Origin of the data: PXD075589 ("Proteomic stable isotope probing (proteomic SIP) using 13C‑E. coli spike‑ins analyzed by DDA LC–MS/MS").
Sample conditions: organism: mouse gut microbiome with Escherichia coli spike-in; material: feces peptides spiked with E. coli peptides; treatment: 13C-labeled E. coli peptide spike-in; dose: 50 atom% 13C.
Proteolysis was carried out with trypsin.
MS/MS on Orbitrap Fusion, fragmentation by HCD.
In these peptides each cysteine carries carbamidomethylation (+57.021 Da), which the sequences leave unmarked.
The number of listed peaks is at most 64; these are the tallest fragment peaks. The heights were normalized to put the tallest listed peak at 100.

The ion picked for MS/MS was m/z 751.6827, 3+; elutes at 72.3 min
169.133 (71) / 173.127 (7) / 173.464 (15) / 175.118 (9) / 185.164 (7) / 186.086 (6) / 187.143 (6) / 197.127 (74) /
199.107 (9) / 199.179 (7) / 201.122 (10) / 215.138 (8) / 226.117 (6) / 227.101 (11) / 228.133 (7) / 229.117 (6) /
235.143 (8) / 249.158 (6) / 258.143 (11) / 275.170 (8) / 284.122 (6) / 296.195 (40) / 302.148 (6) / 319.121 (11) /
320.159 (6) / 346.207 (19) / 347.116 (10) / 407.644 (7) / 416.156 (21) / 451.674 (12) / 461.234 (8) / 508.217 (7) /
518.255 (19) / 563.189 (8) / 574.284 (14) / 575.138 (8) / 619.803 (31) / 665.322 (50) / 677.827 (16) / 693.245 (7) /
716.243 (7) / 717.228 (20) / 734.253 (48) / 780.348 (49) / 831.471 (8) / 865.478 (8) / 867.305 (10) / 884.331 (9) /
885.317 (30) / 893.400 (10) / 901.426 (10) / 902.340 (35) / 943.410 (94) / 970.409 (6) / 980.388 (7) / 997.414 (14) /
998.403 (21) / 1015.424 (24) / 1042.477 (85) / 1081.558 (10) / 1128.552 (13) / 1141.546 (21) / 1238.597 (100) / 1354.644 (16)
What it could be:
#1 CWTDNGPALPVVYDFGDAQK - 70%
#2 CWTDNGPAIPVVYDFGDAQK - 25%
Precursor neutral mass: 2252.026 Da
Fragment assignments (top candidate):
169.133 internal PV-CO
197.127 internal PV
226.117 internal GPA
258.143 y2-NH3
275.170 y2
296.195 internal PVV
319.121 a2
346.207 y3
347.116 b2
461.234 y4
518.255 y5
563.189 b4
574.284 internal PVVYD
619.803 y11²⁺
665.322 y6
716.243 b6-H2O
717.228 b6-NH3
734.253 b6
780.348 y7
884.331 b8-H2O
885.317 b8-NH3
902.340 b8
943.410 y8
997.414 b9-H2O
998.403 b9-NH3
1015.424 b9
1042.477 y9
1141.546 y10
1238.597 y11